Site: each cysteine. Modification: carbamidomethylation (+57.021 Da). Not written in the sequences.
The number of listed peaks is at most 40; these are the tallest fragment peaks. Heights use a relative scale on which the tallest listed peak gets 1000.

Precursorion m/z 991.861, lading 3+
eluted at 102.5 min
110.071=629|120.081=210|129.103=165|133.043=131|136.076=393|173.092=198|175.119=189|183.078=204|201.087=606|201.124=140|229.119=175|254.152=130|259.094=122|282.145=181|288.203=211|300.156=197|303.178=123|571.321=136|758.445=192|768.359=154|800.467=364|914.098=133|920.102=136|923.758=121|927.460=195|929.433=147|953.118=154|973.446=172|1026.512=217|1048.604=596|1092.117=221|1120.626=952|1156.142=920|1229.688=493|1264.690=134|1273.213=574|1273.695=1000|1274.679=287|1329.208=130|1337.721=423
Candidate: EAVESFAGSPLSYRPVAIALDTKGPEIR
Certainty: high
Molecular formula: C133H213N35O42; Share of listed intensity explained: 65%; Bonds covered: 12 of 27; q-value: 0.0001; Organism: Homo sapiens
Assignments:
- 120.081: imm F
- 136.076: imm Y
- 173.092: a(2)
- 175.119: y(1)
- 183.078: b(2)-H2O
- 201.087: b(2)
- 201.124: internal LS
- 229.119: internal VE
- 282.145: b(3)-H2O
- 288.203: y(2)
- 300.156: b(3)
- 571.321: y(5)
- 800.467: y(7)
- 1048.604: y(19)++
- 1092.117: y(20)++
- 1120.626: y(21)++
- 1156.142: y(22)++
- 1229.688: y(23)++
- 1264.690: y(24)-NH3++
- 1273.213: y(24)++
- 1329.208: y(25)-NH3++
- 1337.721: y(25)++

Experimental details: The sample was prepared from Homo sapiens. Sample details: material: urine; method: Orbitrap Exploris 480, FAIMS 3 compensation voltages, 180 min gradient. Cleavage enzyme: trypsin. MS/MS fragmentation: HCD.